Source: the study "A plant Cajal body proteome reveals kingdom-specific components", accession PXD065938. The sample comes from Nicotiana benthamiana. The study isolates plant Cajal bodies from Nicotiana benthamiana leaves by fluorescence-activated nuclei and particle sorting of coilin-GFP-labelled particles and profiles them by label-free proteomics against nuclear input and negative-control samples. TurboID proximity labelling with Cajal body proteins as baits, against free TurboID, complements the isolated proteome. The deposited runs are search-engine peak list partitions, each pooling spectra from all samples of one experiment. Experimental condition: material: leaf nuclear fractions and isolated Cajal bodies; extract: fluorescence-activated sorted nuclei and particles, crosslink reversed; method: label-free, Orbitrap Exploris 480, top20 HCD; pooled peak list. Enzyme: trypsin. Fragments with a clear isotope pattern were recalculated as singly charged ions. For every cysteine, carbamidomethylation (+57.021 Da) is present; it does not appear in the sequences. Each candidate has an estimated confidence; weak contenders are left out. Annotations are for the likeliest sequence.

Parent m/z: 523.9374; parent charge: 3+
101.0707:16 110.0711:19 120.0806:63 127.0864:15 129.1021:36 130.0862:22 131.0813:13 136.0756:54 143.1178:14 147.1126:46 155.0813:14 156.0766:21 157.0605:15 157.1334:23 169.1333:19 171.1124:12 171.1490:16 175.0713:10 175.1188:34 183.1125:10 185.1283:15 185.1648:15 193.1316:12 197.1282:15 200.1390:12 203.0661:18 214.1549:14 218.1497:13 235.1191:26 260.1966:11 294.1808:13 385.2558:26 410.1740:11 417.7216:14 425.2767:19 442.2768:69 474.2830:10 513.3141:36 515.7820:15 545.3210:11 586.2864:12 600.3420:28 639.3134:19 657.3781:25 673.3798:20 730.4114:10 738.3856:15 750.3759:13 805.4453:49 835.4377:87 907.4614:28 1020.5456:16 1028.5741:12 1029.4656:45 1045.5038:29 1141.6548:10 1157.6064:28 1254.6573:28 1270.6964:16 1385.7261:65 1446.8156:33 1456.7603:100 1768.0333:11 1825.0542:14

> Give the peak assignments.
175.1188 y1 +R, 385.2558 y3 +PI, 193.1316 y3++, 442.2768 y4 +G, 513.3141 y5 +A, 600.3420 y6 +S, 907.4614 y9 +SYG, 1020.5456 y10 +L, 1157.6064 y11 +H, 1254.6573 y12 +P, 203.0661 b2 +SD, 750.3759 b7, 175.0713 a2, 110.0711 immonium H, 136.0756 immonium Y

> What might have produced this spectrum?
SDLPHLSYGSAGPIR
Match confidence: 99%

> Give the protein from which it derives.
Uncharacterized protein LOC104233545 isoform X1 (LOC104233545, A0A1U7XE76, Nicotiana sylvestris), residues 406 to 420; the same sequence is also encoded elsewhere (other genes: 1).

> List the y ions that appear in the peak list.
y1, y3, y4, y5, y6, y9, y10, y11 and y12.

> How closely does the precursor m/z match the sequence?
Referenced to the computed m/z of 523.9388, the error is -2.8 ppm.

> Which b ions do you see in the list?
b2 and b7.